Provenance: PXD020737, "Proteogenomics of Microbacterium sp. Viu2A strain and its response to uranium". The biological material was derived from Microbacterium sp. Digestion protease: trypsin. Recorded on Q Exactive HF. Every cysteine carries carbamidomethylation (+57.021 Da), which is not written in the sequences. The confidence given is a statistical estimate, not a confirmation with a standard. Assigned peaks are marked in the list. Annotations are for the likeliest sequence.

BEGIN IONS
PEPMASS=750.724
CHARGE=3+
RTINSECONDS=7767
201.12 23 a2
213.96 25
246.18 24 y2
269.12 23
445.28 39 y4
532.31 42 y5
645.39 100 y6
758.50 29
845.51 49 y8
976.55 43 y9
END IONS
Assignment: EVGDTTTLADTAVMSIISAQVK
Estimated probability: 0.90
Mods: none
Calculated monoisotopic mass: 2249.1461 Da
Matched intensity: 81%
Bonds covered: 6 of 21
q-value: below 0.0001
Neutral mass: 2249.150 Da